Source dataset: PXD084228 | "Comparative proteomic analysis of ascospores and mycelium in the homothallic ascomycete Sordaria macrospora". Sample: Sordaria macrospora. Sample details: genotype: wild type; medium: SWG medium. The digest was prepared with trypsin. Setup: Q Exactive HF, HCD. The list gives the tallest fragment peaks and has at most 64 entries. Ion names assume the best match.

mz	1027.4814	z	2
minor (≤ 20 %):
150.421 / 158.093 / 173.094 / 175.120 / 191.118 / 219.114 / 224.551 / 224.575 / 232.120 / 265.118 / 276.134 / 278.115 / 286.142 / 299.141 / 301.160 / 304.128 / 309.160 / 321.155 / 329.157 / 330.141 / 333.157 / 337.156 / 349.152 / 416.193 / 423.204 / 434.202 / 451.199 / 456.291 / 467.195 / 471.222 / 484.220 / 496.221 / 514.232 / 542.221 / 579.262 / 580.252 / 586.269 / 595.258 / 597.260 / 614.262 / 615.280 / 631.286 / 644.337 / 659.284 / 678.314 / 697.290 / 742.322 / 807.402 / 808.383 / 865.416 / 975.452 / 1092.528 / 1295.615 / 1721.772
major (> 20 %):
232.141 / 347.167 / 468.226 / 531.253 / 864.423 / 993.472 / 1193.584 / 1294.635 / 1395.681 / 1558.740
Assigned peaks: 175.120 -> y1 +R; 232.141 -> y2 +G; 347.167 -> y3 +N(deam); 434.202 -> y4 +S; 531.253 -> y5 +P; 644.337 -> y6 +I; 807.402 -> y7 +Y; 864.423 -> y8 +G; 993.472 -> y9 +E; 1092.528 -> y10 +V; 1193.584 -> y11 +T; 1294.635 -> y12 +T; 1395.681 -> y13 +T; 1558.740 -> y14 +Y; 219.114 -> b2 +FA; 276.134 -> b3 +G; 333.157 -> b4 +G; 496.221 -> b5 +Y; 659.284 -> b6 +Y; 158.093 -> y1-NH3; 329.157 -> y3-H2O; 330.141 -> y3-NH3; 416.193 -> y4-H2O; 514.232 -> y5-NH3; 975.452 -> y9-H2O; 742.322 -> b7-H2O; 191.118 -> a2; 468.226 -> a5; 631.286 -> a6; 265.118 -> int. YT; 278.115 -> int. GGY; 286.142 -> int. VEG; 349.152 -> int. AGGY
Candidate: FAGGYYTTTVEGYIPSN(deam)GR
Probability: 0.99
Lower-ranked matches: none close
Formula: C93H132N22O31; Precursor mass error: +2.6 ppm; Share of listed intensity explained: 82%; Cleavages seen: 17 of 18; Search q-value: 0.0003; Species: Sordaria macrospora; Order taken from the database: F1-A2